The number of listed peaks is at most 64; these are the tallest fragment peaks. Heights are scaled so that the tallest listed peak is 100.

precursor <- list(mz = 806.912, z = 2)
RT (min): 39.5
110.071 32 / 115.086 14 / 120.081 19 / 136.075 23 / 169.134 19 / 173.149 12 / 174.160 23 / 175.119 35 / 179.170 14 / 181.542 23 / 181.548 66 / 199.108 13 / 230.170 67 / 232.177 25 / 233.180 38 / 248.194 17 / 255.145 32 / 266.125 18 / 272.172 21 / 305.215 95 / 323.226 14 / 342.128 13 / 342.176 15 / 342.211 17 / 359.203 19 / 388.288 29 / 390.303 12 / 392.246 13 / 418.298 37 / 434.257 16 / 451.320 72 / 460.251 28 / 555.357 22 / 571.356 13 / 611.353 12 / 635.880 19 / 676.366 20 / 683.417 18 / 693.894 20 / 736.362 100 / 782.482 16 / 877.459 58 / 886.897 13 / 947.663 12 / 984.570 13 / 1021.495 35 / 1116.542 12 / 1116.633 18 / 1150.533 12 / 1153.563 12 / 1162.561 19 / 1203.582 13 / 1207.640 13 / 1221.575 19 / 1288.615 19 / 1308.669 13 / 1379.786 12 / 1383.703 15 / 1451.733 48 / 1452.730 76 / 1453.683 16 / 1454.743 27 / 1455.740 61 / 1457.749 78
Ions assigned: {"y1": 175.12, "y2": 272.17, "y3": 359.20, "y4": 460.25, "y6": 736.36, "y9": 1021.50, "y10": 1150.53, "y11": 1221.58, "b1": 392.25, "b6": 877.46, "b8": 1153.56, "y2-NH3": 255.15, "y3-NH3": 342.18, "F immonium": 120.08, "tag ion": 305.22}
Proposed sequence: [TMTpro]-SAEGLDFETSPR 99%
Formula: C63[13C]7H110N16[15N]2O25 | Monoisotopic mass: 1611.8065 Da | Explained intensity: 29% | Backbone bonds with an ion: 8 of 11 | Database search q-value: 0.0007 | Protein: Protocadherin-16 (Dchs1, E9PVD3) | Position in protein: 2121-2132 | Taxon: Mus musculus | Measured neutral mass: 1611.809 Da | Residues the ladder does not order: G4-D6, F7-E8

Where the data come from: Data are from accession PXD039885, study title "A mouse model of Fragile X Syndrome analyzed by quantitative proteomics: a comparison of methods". This one is from Mus musculus. Conditions of this sample: material: cerebellum; tmt mix: wild type and Fmr1 knockout. Enzymatic digestion was performed using trypsin. MS2 spectra: HCD, acquired on Orbitrap Eclipse.